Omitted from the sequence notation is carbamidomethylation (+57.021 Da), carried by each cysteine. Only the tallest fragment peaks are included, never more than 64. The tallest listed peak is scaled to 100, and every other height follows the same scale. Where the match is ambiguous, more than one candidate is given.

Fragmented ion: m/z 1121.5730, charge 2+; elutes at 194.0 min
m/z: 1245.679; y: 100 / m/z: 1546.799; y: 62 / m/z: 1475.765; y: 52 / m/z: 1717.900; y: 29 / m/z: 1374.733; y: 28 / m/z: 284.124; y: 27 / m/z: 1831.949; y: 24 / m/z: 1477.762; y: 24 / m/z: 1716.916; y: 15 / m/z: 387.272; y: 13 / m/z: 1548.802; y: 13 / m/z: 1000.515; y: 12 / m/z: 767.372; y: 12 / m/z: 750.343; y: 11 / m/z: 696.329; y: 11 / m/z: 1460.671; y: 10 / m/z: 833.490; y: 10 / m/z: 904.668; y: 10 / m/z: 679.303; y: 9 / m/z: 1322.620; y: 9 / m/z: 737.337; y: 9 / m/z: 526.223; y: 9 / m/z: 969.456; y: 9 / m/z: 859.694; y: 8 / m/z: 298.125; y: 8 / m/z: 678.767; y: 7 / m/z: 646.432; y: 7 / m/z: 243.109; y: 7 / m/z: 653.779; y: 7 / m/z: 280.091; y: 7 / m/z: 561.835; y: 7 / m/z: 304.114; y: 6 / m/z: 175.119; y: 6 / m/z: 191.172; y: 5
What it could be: {"AGNPADGLATEPESVFALDVLR": "90%"}
Explained intensity: 70%
From protein: Surfeit locus protein 6 (SURF6, O75683)
Measured neutral mass: 2241.131 Da
Residues the ladder does not order: A1-N3, P4-A5, G7-L8, P12-V15, F16-D19, V20-L21
Fragment annotation: [(175.119, "y1"), (243.109, "b3"), (284.124, "internal PAD"), (387.272, "y3"), (526.223, "b6"), (679.303, "b8-NH3"), (696.329, "b8"), (750.343, "b9-NH3"), (767.372, "b9"), (833.490, "y7"), (1000.515, "y19(2+)"), (1245.679, "y11"), (1374.733, "y12"), (1475.765, "y13"), (1546.799, "y14"), (1716.916, "y16"), (1831.949, "y17")]

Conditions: Organism: Homo sapiens. Conditions of this sample: strain: K562; treatment: none (nuclear proteome); extract: nuclear extract, FASP digest; method: label-free, SAX fractionation; fraction: SAX pH 3. Fragmented using HCD.